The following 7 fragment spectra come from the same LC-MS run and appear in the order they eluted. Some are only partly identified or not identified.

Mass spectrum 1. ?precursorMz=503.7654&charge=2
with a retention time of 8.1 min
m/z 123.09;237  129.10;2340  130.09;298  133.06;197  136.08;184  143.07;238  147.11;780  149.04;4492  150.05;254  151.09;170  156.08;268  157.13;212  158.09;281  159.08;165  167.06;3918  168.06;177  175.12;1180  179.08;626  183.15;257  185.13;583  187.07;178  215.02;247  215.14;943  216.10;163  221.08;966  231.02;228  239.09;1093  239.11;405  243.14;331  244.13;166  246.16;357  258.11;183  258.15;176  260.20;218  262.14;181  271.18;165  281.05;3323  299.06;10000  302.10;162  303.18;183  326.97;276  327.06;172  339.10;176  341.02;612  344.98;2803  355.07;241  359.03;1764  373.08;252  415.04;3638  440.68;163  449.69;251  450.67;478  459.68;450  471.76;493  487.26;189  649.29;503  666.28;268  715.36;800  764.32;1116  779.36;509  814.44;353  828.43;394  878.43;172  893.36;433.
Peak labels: 129.10 = y1-H2O+; 130.09 = y1-NH3+; 147.11 = y1+; 258.15 = y2-H2O+; 666.28 = y5+; 779.36 = y6+; 878.43 = y7+
Peptide: KVLM[+15.9949]ENEK
Est. probability: 0.90
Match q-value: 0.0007

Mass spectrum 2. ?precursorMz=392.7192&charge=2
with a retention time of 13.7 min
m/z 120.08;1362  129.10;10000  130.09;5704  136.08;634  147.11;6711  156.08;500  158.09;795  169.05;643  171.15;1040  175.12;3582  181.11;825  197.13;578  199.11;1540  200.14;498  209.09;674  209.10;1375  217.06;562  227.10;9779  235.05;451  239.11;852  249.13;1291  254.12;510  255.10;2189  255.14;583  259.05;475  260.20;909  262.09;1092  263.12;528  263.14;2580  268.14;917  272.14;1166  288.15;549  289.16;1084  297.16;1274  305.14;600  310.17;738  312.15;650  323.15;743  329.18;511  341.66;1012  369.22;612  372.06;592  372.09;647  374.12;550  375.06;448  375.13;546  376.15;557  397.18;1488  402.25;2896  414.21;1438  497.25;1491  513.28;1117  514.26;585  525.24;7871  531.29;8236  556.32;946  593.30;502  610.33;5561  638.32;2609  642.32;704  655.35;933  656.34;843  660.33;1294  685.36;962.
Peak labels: no ion series assigned
Peptide: none found

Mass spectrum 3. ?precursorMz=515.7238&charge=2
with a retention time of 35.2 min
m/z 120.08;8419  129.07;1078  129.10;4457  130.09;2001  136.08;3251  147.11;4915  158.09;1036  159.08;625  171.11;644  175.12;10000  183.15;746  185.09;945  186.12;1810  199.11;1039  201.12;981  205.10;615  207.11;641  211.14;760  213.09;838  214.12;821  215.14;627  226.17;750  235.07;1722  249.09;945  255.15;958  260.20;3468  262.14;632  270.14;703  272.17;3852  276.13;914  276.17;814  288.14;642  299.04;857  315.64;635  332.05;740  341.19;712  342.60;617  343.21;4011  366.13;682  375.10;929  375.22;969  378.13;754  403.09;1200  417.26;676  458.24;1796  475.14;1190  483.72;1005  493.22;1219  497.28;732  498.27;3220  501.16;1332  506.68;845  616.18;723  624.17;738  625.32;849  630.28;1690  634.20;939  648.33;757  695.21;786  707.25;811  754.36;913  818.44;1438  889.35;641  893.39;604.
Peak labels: 129.10 = y1-H2O+; 130.09 = y1-NH3+; 136.08 = Imm-Y; 147.11 = y1+; 213.09 = b2-CH4SO+; 249.09 = a2+; 260.20 = y2+; 375.22 = y3+; 483.72 = p-CH4SO++; 625.32 = y5+; 707.25 = b6-CH4SO+; 754.36 = y6+
Peptide: M[+15.9949]EESYDLK
Est. probability: 0.99
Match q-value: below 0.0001

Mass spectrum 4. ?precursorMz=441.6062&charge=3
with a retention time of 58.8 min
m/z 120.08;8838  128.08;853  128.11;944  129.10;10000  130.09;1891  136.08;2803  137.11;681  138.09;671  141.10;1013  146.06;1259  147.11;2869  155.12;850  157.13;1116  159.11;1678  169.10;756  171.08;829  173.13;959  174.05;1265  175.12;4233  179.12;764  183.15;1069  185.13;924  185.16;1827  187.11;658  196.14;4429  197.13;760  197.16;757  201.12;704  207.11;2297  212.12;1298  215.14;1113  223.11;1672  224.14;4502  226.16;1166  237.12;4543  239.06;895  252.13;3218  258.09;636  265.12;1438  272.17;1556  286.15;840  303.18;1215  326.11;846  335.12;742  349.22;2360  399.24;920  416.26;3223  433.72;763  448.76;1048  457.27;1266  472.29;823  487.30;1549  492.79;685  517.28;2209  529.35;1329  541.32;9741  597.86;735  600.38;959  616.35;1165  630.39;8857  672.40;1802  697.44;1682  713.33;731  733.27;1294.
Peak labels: 120.08 = Imm-F; 175.12 = y1+; 197.13 = b4-NH3++; 399.24 = y3-NH3+; 416.26 = y3+; 448.76 = y7-NH3++; 457.27 = y7++; 492.79 = y8++; 541.32 = y9++; 597.86 = y10++
Peptide: KIPAPFRPQIR
Est. probability: 0.95
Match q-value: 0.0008

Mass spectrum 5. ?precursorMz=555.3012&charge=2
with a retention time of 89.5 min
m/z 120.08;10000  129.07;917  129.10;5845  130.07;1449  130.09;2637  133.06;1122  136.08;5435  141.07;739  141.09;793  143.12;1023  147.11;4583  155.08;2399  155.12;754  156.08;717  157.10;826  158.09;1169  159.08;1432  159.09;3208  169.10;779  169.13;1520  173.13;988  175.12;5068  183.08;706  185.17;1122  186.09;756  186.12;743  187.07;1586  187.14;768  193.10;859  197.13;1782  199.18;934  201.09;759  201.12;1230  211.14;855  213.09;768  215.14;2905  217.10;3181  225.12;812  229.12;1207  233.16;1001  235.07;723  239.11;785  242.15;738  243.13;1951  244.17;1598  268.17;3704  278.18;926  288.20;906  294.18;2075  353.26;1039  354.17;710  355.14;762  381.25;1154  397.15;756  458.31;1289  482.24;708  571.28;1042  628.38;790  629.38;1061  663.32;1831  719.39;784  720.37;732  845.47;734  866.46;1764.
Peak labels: 129.10 = y1-H2O+; 130.09 = y1-NH3+; 147.11 = y1+; 183.08 = b2-H2O+; 201.09 = b2+; 482.24 = b9++
Peptide: EAPTVTLHNK
Est. probability: 0.40
Other contenders: IEFGVDVTTK at M+1 0.10

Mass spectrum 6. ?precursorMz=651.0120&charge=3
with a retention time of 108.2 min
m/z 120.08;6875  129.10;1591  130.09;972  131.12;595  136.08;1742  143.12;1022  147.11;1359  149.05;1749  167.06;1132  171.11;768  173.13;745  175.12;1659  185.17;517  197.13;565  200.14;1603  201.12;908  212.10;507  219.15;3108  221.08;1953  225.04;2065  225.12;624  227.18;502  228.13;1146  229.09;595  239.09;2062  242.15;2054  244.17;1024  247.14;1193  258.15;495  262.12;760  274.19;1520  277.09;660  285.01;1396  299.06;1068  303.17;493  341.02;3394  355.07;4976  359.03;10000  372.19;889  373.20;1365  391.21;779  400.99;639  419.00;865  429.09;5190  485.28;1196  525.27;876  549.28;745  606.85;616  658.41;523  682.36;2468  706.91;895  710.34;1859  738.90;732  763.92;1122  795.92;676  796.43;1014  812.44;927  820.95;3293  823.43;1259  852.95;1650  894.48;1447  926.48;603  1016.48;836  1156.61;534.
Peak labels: 120.08 = Imm-F; 175.12 = y1+; 219.15 = a2+; 247.14 = b2+; 485.28 = y4-CH4SO+; 549.28 = y4+; 682.36 = y11++; 706.91 = y12-CH4SO++; 738.90 = y12++; 763.92 = y13-CH4SO++; 795.92 = y13++; 796.43 = y7-CH4SO+; 820.95 = y14-CH4SO++; 852.95 = y14++; 894.48 = y15-CH4SO++; 926.48 = y15++
Peptide: VFNNISFLRPVDVQM[+15.9949]R
Est. probability: 0.90
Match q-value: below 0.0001
Probable co-eluting peptide: LQLQQEM[+15.9949]ELLNAYQSK (3+), giving 147.11 = y1+; 242.15 = b2+; 525.27 = y4+; 710.34 = y6+; 823.43 = y7+; 1016.48 = b8+

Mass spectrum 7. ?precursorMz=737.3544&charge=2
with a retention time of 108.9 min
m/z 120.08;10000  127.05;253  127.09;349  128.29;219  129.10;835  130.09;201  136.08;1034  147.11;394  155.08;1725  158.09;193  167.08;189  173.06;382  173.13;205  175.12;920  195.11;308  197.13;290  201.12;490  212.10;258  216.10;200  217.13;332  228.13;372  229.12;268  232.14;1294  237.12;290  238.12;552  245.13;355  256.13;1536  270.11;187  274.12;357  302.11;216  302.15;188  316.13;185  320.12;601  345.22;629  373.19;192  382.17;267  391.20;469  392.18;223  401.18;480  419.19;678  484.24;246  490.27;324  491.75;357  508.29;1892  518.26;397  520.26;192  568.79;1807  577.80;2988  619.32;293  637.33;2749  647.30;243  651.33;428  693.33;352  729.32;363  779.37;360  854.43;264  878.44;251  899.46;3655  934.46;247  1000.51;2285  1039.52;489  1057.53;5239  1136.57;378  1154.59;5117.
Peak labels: 120.08 = Imm-F; 127.09 = internal PG-CO; 136.08 = Imm-Y; 155.08 = internal PG; 158.09 = y1-NH3+; 173.06 = b2+; 175.12 = y1+; 201.12 = internal VE-CO; 217.13 = internal FP-CO; 229.12 = internal VE; 232.14 = y2+; 238.12 = internal PGT-H2O; 245.13 = internal FP; 256.13 = internal PGT; 302.11 = b3-H2O+; 302.15 = internal FPG; 320.12 = b3+; 345.22 = y3+; 392.18 = internal YVE; 419.19 = internal PGTY; 491.75 = y8-H2O++; 508.29 = y4+; 518.26 = internal PGTYV; 520.26 = y9-H2O++; 568.79 = y10-H2O++; 577.80 = y10++; 619.32 = y5-H2O+; 637.33 = y5+; 647.30 = internal PGTYVE; 651.33 = y11++; 899.46 = y7+; 1000.51 = y8+; 1039.52 = y9-H2O+; 1057.53 = y9+; 1136.57 = y10-H2O+; 1154.59 = y10+
Peptide: GDFPGTYVEYIGR
Est. probability: 0.99
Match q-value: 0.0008

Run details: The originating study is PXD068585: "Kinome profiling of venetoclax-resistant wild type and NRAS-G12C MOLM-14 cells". This one is from Homo sapiens. The digesting enzyme was trypsin. The instrument was Q Exactive HF, and the fragmentation method was HCD.